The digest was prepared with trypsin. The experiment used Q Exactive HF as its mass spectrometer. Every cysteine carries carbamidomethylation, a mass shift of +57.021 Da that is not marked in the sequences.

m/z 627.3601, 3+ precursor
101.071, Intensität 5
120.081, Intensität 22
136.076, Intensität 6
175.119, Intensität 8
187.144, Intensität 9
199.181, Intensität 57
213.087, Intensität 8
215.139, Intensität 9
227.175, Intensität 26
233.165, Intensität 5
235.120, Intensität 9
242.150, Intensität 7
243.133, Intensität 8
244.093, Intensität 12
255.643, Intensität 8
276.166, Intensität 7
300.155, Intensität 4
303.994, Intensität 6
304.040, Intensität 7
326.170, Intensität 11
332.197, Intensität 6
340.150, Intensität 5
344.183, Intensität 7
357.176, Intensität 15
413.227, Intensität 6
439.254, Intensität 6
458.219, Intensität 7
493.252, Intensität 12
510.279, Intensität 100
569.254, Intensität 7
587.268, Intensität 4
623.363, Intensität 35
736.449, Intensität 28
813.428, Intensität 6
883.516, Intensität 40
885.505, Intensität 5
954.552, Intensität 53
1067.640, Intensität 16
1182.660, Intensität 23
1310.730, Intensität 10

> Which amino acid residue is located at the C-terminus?
Arginine [R].

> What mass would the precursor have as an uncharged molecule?
From (m/z − 1.00728) × 3 we get 1879.058 Da.

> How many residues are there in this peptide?
Length: 16 residues.

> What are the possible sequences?
ILETLQDIAFLLPHTR - 99%

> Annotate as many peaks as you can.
[(510.28, "y4"), (199.18, "a2"), (954.55, "y8"), (883.52, "y7"), (623.36, "y5"), (736.45, "y6"), (227.18, "b2"), (1182.66, "y10"), (120.08, "immonium F"), (1067.64, "y9"), (357.18, "internal-LQD"), (244.09, "internal-QD"), (493.25, "y4-NH3"), (326.17, "internal-LET-H2O"), (1310.73, "y11"), (235.12, "internal-PH"), (187.14, "internal-TL-CO"), (215.14, "internal-TL"), (255.64, "y4²⁺"), (175.12, "y1"), (243.13, "internal-LE"), (276.17, "y2"), (344.18, "internal-LET"), (242.15, "internal-LQ"), (813.43, "b7"), (413.23, "y3"), (439.25, "b4-H2O"), (332.20, "internal-IAF"), (101.07, "immonium Q"), (300.16, "internal-DIA")]

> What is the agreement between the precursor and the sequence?
Error +0.9 ppm vs. calculated m/z 627.3595.

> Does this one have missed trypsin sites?
No site was missed.

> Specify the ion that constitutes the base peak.
That's y4 at m/z 510.279, in other words the last 4 residues (PHTR), charge 1+.